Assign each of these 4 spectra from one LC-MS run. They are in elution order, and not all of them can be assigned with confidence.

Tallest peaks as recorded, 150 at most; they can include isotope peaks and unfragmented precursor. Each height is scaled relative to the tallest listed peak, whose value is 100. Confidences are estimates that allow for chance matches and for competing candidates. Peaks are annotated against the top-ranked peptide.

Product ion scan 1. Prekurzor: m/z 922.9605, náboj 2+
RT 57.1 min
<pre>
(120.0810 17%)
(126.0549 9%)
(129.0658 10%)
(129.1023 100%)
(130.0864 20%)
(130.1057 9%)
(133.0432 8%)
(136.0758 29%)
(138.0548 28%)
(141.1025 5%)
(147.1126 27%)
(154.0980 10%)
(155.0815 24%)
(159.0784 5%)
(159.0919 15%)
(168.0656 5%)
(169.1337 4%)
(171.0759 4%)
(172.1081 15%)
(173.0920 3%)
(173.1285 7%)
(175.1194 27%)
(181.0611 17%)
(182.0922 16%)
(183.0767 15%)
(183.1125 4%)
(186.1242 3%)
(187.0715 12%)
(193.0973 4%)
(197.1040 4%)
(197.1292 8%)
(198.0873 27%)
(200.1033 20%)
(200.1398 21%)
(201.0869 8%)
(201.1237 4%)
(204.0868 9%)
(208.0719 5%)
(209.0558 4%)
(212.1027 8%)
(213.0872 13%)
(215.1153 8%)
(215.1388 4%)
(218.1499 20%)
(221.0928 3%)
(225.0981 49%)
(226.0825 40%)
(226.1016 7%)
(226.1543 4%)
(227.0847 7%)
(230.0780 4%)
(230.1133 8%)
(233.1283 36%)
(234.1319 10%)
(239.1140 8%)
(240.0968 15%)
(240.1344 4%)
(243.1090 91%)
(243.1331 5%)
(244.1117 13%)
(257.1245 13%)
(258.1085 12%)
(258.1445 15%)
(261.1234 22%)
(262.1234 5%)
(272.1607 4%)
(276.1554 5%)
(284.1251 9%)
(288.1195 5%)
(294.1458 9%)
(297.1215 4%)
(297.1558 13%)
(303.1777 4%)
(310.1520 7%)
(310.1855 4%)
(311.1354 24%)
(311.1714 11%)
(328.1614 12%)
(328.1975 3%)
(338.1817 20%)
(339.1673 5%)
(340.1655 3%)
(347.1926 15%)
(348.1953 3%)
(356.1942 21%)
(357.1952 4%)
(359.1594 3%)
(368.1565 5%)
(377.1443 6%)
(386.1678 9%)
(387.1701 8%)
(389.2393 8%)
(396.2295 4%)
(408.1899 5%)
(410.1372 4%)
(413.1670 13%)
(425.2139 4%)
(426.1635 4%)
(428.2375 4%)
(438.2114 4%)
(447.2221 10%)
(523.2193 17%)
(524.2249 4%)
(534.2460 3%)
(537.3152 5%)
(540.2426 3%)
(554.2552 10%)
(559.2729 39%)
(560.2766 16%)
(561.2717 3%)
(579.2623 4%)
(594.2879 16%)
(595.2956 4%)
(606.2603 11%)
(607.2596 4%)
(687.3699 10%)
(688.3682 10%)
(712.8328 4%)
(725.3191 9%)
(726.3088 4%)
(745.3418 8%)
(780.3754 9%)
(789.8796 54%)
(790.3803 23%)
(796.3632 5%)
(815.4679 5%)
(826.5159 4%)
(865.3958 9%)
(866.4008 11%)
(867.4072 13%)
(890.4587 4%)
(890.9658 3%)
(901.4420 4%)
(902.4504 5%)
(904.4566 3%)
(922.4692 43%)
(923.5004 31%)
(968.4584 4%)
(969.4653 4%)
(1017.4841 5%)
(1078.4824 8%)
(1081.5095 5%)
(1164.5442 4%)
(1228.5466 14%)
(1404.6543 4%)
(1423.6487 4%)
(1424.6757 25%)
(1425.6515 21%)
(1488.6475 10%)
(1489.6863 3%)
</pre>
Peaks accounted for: no assignments
First choice: no peptide assigned

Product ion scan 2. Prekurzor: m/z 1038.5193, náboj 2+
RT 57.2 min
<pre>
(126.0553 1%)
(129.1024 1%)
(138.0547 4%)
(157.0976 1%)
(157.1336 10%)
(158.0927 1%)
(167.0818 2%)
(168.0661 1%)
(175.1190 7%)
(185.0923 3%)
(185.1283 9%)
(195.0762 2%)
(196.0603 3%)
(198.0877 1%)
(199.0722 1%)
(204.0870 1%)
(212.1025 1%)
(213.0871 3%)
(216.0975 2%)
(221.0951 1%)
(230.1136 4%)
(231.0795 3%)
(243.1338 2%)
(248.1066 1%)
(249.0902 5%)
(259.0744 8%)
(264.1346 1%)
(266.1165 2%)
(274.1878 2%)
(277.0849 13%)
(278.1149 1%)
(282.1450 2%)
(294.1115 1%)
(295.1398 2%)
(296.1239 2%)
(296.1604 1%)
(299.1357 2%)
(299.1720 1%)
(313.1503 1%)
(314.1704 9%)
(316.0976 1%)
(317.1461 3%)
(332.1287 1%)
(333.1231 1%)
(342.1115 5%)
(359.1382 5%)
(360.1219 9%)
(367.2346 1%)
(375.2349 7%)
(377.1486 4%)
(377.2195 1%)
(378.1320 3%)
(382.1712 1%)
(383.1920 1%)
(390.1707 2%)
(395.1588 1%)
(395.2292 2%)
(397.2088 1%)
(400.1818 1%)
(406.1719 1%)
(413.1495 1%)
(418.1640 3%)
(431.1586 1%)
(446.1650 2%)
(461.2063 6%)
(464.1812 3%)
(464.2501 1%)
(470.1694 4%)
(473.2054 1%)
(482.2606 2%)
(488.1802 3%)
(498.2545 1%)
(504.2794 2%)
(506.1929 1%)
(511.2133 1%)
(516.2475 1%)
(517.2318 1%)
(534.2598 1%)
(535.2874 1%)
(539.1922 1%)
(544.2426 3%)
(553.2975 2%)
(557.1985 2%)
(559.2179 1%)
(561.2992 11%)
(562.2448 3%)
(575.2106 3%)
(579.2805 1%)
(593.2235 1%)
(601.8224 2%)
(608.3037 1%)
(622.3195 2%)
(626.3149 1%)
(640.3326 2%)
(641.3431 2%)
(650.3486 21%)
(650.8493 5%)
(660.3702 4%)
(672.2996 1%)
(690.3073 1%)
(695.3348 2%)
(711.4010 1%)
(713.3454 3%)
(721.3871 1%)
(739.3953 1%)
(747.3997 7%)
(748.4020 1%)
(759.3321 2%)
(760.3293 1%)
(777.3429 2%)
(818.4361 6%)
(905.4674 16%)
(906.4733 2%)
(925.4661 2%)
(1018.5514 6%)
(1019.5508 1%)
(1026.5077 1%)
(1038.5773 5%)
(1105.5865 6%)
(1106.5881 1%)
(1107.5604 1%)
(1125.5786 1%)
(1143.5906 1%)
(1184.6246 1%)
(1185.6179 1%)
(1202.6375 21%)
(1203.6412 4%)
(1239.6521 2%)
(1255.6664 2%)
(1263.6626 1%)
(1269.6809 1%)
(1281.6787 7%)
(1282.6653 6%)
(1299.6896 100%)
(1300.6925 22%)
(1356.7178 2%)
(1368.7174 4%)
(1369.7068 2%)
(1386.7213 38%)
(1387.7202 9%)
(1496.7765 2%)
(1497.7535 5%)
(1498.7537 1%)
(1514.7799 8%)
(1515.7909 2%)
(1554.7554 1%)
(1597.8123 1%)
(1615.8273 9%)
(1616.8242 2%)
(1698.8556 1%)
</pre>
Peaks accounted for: no assignments
First choice: no confident match

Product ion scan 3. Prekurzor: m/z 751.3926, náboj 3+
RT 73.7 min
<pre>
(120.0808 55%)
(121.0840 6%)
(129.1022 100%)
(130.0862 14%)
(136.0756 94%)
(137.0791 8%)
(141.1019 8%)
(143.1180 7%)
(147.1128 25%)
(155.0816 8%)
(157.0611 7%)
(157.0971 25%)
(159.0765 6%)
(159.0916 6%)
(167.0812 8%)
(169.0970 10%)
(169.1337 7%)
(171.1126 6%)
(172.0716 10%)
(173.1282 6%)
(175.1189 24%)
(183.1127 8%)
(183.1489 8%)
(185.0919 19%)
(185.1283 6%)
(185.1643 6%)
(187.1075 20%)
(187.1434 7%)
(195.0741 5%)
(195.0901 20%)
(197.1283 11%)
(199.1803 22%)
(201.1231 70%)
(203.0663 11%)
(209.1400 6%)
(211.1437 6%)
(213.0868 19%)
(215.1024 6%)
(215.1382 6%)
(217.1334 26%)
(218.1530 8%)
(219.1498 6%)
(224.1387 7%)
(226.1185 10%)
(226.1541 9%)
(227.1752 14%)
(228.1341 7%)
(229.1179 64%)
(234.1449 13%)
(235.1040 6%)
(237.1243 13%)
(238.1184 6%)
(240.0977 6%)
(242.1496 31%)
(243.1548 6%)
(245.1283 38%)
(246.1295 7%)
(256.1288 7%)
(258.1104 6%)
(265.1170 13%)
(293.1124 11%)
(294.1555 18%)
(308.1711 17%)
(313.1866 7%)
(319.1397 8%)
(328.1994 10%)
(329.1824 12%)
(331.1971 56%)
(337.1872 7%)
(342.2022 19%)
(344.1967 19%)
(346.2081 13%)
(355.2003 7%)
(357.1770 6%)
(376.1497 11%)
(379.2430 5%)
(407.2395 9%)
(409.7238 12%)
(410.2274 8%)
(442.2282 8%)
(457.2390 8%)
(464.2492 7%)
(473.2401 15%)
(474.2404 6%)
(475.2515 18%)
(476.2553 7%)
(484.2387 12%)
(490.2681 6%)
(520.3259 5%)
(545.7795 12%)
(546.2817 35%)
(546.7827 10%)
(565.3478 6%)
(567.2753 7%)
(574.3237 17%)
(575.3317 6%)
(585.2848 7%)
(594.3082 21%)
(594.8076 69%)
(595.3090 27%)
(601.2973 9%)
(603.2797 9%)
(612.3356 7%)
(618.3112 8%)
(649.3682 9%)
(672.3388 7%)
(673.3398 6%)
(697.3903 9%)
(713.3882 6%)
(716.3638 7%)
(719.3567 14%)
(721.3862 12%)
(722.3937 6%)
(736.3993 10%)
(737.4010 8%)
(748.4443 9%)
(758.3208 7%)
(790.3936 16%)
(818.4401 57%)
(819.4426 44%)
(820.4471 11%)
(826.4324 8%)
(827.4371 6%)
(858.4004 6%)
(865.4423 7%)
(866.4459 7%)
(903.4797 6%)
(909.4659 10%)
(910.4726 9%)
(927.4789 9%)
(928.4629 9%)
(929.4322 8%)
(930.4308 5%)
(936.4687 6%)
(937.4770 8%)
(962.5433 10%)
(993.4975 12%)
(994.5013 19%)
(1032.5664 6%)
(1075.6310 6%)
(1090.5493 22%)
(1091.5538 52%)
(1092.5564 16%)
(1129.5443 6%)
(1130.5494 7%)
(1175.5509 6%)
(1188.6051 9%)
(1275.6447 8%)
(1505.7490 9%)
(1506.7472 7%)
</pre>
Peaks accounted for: no assignments
First choice: none found

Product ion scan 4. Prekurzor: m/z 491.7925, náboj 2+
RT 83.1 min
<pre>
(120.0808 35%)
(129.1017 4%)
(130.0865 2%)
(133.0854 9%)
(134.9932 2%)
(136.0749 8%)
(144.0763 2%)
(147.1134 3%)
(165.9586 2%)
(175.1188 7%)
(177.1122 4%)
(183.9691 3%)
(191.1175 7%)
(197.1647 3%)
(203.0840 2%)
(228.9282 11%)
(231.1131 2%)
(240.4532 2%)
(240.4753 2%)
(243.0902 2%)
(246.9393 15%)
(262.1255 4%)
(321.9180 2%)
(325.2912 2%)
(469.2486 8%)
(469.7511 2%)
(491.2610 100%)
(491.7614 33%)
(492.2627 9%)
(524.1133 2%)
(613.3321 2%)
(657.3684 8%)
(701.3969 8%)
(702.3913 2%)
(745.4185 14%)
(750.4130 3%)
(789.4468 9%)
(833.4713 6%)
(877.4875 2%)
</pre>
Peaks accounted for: no assignments
First choice: no reliable match

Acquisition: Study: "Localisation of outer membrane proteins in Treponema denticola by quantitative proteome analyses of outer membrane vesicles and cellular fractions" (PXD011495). The sample originates from Treponema denticola ATCC 35405. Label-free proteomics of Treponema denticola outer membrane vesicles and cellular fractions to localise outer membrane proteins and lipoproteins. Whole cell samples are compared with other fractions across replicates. Sample details: strain: ATCC 35405. The peptides result from digestion with trypsin. Acquisition was done on Q Exactive.